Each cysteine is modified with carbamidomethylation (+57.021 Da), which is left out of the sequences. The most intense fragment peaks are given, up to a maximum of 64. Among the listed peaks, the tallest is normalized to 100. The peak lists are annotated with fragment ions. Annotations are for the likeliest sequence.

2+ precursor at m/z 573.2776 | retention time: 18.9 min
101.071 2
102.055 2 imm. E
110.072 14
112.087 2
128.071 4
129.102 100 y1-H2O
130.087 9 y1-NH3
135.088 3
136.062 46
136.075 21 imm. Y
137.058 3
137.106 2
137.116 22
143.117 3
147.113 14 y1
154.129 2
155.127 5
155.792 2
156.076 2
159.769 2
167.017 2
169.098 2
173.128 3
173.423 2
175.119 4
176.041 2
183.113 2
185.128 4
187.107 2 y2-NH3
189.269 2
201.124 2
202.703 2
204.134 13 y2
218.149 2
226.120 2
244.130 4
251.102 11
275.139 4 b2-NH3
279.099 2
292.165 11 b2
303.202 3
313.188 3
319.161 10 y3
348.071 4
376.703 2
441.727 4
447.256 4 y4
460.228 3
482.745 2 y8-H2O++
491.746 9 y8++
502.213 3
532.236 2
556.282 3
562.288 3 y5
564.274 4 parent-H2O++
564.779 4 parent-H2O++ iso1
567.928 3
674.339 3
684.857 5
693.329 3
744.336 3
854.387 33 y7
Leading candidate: YKYEDKDGK
Confidence: uncertain
Alternative assignments: YKYEDKN(+0.98)GK [outside chance]

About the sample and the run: The biological material was derived from Homo sapiens. The sample: material: formalin-fixed paraffin-embedded tumor tissue; clinical group: diffuse large B-cell lymphoma; mixed: patient tumor and super-SILAC cell line standard; extract: tryptic peptides, strong anion exchange fractionation. Peptides were generated by digestion with trypsin. Fragmentation used: HCD.